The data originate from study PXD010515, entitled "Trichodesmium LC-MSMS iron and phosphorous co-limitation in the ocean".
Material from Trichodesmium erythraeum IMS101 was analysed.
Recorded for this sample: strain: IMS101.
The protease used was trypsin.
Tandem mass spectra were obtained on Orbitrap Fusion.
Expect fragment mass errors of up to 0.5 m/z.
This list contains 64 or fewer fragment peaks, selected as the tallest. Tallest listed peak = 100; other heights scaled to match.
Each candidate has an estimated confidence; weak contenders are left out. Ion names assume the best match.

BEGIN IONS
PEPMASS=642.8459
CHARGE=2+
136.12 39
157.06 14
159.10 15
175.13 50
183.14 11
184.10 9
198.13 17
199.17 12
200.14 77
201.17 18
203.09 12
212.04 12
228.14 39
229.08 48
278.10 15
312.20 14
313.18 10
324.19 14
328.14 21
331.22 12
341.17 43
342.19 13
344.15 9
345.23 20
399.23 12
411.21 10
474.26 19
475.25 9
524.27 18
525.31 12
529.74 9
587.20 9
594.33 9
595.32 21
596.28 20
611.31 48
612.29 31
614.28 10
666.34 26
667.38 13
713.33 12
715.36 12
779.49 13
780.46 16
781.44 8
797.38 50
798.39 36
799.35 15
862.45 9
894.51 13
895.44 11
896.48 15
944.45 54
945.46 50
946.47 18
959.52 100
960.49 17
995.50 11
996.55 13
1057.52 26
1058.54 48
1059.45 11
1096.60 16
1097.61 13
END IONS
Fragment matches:
* 157.06 = y1-H2O+
* 159.10 = imm(W)
* 175.13 = y1+
* 200.14 = a2+
* 228.14 = b2+
* 229.08 = y2-NH3+
* 324.19 = b3-NH3+
* 328.14 = y3-NH3+
* 341.17 = b3+
* 345.23 = y3+
* 399.23 = y6++
* 474.26 = y4+
* 594.33 = y5-NH3+
* 611.31 = y5+
* 797.38 = y6+
* 944.45 = y7+
* 1057.52 = y8+
Assignment: NLLFWHEVAR 0.99
Molecular formula: C61H89N17O14
Monoisotopic mass: 1283.6775 Da
Error: -0.2 ppm
Source protein: DUF3318 domain-containing protein (Tery_1525, Q115L6)
Neutral mass: 1283.677 Da
Stretches of unproven order: N1-L2, V8-A9